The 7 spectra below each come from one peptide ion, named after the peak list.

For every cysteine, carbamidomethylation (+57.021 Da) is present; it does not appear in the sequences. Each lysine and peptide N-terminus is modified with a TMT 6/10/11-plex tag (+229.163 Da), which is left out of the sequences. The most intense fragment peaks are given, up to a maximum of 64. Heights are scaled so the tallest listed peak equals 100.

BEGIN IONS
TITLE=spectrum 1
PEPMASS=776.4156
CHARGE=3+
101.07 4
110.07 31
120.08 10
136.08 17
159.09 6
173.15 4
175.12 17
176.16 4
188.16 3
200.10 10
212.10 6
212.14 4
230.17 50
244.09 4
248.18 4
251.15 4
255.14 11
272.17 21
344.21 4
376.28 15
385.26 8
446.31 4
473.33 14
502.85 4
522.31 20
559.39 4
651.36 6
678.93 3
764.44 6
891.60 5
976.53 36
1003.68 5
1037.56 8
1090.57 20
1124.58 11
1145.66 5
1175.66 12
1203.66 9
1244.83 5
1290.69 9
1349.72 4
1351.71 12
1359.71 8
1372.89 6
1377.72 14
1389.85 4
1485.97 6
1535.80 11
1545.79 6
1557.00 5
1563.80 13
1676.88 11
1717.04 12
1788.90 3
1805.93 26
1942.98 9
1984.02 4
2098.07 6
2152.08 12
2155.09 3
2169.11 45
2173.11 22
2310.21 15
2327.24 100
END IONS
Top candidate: NCKDNLSSWLEHLPR
Chance of being right: 0.99
Precursor error: -0.3 ppm; Residues whose order the peaks leave open: C2-D4
Assigned peaks: prec+ at 2327.24, cleaved tag at 230.17, b4+ at 976.53, imm. H at 110.07, b11+ at 1805.93, y2+ at 272.17, y4+ at 522.31, b5+ at 1090.57, y1+ at 175.12, b8+ at 1377.72, b9+ at 1563.80, y11+ at 1351.71, a6+ at 1175.66, y2-NH3+ at 255.14, y9+ at 1124.58, b10+ at 1676.88, a9+ at 1535.80, b7+ at 1290.69, b6+ at 1203.66, b12+ at 1942.98, b8-H2O+ at 1359.71, y8+ at 1037.56, y3+ at 385.26, y5+ at 651.36, imm. W at 159.09, b9-H2O+ at 1545.79, y6+ at 764.44, b1+ at 344.21, y14+ at 1984.02, a8+ at 1349.72, internal HL at 251.15, b11-NH3+ at 1788.90

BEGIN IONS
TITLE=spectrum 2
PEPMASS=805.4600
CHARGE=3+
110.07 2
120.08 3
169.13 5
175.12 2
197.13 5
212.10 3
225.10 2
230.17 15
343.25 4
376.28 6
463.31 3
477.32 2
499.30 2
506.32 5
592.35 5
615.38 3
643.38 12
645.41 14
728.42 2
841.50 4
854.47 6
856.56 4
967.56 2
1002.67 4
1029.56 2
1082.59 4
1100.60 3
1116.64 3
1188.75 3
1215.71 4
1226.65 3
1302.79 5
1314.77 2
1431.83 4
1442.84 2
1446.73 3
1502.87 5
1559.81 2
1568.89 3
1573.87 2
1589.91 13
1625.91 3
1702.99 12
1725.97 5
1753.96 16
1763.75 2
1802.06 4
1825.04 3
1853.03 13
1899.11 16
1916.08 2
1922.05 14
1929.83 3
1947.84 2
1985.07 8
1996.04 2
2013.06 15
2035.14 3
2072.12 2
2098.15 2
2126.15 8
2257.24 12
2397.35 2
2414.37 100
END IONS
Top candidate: LQEQLMGAVVMEKPNIR
Chance of being right: 0.90
Precursor error: -0.4 ppm; Residues whose order the peaks leave open: Q2-Q4, M11-E12, P14-I16
Assigned peaks: prec+ at 2414.37, cleaved tag at 230.17, b1+ at 343.25, y5+ at 856.56, b5+ at 841.50, b8-H2O+ at 1082.59, y8+ at 1215.71, y7+ at 1116.64, b8+ at 1100.60, y12+ at 1573.87, y1+ at 175.12, b4+ at 728.42, b7+ at 1029.56, y4+ at 499.30, y9+ at 1314.77, b13+ at 1916.08, y11+ at 1442.84, y16+ at 2072.12

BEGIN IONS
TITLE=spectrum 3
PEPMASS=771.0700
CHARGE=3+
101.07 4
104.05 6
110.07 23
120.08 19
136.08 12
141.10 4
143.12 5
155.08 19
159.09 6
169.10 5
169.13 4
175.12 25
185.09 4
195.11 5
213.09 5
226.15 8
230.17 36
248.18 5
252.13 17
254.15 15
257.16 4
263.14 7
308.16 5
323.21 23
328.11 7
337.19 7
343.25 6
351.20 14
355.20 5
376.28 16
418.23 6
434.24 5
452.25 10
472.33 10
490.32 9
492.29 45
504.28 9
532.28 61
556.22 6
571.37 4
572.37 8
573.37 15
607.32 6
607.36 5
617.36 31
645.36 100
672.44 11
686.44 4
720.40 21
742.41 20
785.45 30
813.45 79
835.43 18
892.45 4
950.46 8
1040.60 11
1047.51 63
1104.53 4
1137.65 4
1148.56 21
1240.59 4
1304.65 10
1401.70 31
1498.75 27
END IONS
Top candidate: GMNLPAPPGVTPDDLDAFVR
Chance of being right: 0.99
Precursor error: +0.0 ppm; Residues whose order the peaks leave open: G1-M2, G9-V10, A17-V19
Assigned peaks: b4+ at 645.36, b6+ at 813.45, y9+ at 1047.51, b3+ at 532.28, y4+ at 492.29, cleaved tag at 230.17, a4+ at 617.36, y13+ at 1401.70, a6+ at 785.45, y14+ at 1498.75, y1+ at 175.12, y10+ at 1148.56, y6+ at 720.40, b5+ at 742.41, imm. F at 120.08, internal PG at 155.08, y7+ at 835.43, internal PPG at 252.13, internal PGV at 254.15, internal PPGV at 351.20, y12+ at 1304.65, internal PPGVT at 452.25, a3+ at 504.28, y8+ at 950.46, internal PDD at 328.11, y5+ at 607.32, imm. M at 104.05, b2+ at 418.23, internal PDDLD at 556.22, internal PD at 213.09, internal PA at 169.10, internal PP at 195.11, internal PGVT at 355.20, internal PA-CO at 141.10, y2-NH3+ at 257.16, internal PD-CO at 185.09

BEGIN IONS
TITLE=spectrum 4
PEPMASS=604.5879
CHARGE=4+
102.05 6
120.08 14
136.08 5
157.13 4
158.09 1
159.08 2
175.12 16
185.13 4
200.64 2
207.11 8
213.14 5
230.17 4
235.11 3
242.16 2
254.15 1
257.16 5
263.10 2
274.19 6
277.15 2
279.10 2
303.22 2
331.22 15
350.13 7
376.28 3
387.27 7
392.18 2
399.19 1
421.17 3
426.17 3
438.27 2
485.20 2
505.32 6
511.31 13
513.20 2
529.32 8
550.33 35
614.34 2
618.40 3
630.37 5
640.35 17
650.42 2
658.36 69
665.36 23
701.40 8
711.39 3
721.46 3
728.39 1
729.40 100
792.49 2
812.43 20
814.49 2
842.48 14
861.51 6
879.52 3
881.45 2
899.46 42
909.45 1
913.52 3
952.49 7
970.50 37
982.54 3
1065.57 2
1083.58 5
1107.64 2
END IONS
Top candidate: AHVLAASVEQATENFLEK
Chance of being right: 0.98
Precursor error: +0.6 ppm; Residues whose order the peaks leave open: A1-H2, V3-L4, V8-E9, Q10-F15
Assigned peaks: b15++ at 899.46, y12++ at 812.43, imm. F at 120.08, imm. E at 102.05, b7-H2O+ at 861.51, y2+ at 505.32, cleaved tag at 230.17, y1+ at 376.28, y3+ at 618.40, b5+ at 721.46, b7+ at 879.52, b4+ at 650.42, b6+ at 792.49, b2+ at 438.27, b9+ at 1107.64

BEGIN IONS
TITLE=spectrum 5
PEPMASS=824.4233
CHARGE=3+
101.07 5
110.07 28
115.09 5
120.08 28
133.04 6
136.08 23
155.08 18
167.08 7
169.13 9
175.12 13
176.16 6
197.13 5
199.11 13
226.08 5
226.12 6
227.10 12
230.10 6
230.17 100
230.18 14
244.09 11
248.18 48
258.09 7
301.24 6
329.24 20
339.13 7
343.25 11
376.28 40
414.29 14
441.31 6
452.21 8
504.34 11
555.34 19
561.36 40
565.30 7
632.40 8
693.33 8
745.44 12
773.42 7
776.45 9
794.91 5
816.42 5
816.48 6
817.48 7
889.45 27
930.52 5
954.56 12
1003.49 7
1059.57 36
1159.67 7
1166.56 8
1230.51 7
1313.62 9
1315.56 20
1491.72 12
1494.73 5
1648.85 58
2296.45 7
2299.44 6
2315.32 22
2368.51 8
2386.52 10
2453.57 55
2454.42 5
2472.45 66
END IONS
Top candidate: IAFPSANEVFYNPVQEFNR
Chance of being right: 0.99
Precursor error: -0.1 ppm; Residues whose order the peaks leave open: P4-S5, P13-V14, Q15-N18
Assigned peaks: cleaved tag at 230.17, b3+ at 561.36, b8+ at 1059.57, imm. F at 120.08, y7+ at 889.45, imm. Y at 136.08, b2+ at 414.29, y1+ at 175.12, b5+ at 745.44, b1+ at 343.25, y10+ at 1313.62, y5+ at 693.33, y9+ at 1166.56, y8+ at 1003.49, b6+ at 816.48, b7+ at 930.52, imm. Q at 101.07

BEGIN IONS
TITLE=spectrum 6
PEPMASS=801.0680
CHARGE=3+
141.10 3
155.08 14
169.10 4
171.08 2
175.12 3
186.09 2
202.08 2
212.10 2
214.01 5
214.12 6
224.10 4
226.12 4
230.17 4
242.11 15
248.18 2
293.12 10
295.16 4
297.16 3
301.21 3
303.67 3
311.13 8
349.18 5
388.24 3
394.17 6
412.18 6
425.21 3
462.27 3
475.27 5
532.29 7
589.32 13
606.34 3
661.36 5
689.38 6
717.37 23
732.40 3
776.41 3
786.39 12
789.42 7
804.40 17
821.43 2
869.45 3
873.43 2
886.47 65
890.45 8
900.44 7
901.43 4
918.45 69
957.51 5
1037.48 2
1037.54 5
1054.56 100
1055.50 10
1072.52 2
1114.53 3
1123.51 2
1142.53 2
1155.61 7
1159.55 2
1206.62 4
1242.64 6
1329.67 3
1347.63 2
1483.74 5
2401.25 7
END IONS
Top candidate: ASSGGQSNPGSSTPAPGAAQLSSR
Chance of being right: 0.99
Precursor error: -0.4 ppm; Residues whose order the peaks leave open: P9-G10, A19-Q20
Assigned peaks: y11+ at 1054.56, b8+ at 918.45, y9+ at 886.47, b6+ at 717.37, b7+ at 804.40, internal PGS at 242.11, internal PG at 155.08, b5+ at 589.32, b7-H2O+ at 786.39, b10-NH3+ at 1055.50, a8+ at 890.45, y8+ at 789.42, b4+ at 532.29, y12+ at 1155.61, b8-H2O+ at 900.44, y13+ at 1242.64, a6+ at 689.38, y10+ at 957.51, y16+ at 1483.74, b3+ at 475.27, y3+ at 349.18, y6+ at 661.36, y11-NH3+ at 1037.54, b8-NH3+ at 901.43, internal APG at 226.12, internal PGS-H2O at 224.10, internal PA at 169.10, cleaved tag at 230.17, y9-NH3+ at 869.45, internal PGAAQ at 425.21, y1+ at 175.12, internal PA-CO at 141.10, b1+ at 301.21, internal APGA at 297.16, y7+ at 732.40, a7+ at 776.41, b2+ at 388.24, y14+ at 1329.67, y4+ at 462.27, b10+ at 1072.52, b13+ at 1347.63, b11+ at 1159.55, b11-NH3+ at 1142.53, internal SN at 202.08, internal NP at 212.10, internal GQ at 186.09

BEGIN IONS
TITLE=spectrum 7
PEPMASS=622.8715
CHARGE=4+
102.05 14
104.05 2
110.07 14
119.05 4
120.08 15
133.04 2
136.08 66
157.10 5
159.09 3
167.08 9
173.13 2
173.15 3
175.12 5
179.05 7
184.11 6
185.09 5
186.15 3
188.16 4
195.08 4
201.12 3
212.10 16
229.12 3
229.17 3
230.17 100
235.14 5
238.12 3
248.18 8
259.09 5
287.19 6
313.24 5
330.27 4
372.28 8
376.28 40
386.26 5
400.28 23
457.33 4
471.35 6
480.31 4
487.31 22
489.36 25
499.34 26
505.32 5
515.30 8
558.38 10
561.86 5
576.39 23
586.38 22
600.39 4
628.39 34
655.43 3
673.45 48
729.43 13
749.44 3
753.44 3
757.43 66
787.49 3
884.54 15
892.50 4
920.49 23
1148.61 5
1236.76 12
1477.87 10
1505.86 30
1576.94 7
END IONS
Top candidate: GLVEEYVEKVPNPSLK
Chance of being right: 0.99
Precursor error: +0.5 ppm; Residues whose order the peaks leave open: V7-E8
Assigned peaks: cleaved tag at 230.17, imm. Y at 136.08, b5+ at 757.43, y4+ at 673.45, y1+ at 376.28, b4+ at 628.39, b9+ at 1505.86, b3+ at 499.34, y2+ at 489.36, b6+ at 920.49, b2+ at 400.28, y3+ at 576.39, internal VEK at 586.38, internal EK at 487.31, internal PN at 212.10, y6+ at 884.54, imm. E at 102.05, a5+ at 729.43, a9+ at 1477.87, y3-H2O+ at 558.38, internal PS-H2O at 167.08, a2+ at 372.28, a3+ at 471.35, internal PN-CO at 184.11, b1+ at 287.19, internal PS at 185.09, internal PS-CO at 157.10, b8+ at 1148.61, internal EE at 259.09, a6+ at 892.50, internal KV at 457.33, a4+ at 600.39, y5+ at 787.49, internal SL at 201.12, internal VE at 229.12, b9++ at 753.44, internal YVEK at 749.44, y4-H2O+ at 655.43, internal SL-CO at 173.13

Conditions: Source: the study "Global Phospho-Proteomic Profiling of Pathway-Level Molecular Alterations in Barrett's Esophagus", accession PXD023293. The sample derives from Homo sapiens. Digestion was done with trypsin. Instrument: Q Exactive HF-X. Where isotope peaks gave a fragment's charge, it was converted to its singly charged m/z.